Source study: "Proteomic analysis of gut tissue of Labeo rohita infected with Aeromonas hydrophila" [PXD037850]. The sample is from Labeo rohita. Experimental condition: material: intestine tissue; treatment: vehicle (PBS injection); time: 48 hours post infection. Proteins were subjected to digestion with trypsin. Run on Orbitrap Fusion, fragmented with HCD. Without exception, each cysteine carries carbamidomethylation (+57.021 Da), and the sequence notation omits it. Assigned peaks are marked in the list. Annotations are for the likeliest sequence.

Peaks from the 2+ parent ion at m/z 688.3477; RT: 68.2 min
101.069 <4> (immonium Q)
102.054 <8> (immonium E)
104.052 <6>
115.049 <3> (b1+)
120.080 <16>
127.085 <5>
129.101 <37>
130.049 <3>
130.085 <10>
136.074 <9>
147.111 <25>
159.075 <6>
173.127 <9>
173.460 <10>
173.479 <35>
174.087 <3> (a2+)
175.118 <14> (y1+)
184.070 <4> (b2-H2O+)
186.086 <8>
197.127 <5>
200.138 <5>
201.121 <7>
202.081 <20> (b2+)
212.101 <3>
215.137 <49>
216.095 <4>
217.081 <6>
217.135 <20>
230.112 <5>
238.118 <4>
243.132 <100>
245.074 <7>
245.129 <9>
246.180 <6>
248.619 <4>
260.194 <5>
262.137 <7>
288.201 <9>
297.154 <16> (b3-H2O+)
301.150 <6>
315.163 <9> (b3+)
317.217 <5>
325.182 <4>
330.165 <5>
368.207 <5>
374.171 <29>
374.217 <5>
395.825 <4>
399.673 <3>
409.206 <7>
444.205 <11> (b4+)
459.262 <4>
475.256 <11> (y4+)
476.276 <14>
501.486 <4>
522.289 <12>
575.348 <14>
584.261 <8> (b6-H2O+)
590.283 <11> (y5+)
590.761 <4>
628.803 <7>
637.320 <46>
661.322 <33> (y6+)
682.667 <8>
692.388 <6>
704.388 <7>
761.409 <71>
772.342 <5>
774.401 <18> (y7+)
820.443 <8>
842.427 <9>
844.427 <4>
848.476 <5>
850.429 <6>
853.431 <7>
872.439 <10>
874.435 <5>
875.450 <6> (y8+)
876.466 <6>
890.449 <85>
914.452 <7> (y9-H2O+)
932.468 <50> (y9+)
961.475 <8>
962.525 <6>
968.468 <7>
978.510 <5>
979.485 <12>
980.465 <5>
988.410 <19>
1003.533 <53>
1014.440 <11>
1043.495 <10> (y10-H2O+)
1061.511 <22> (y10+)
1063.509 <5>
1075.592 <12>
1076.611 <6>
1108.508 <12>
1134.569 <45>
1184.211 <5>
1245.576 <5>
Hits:
1) [+43.0058]-ASLEGTLADTQAR (prob. 80%)
Neutral mass: 1374.681 Da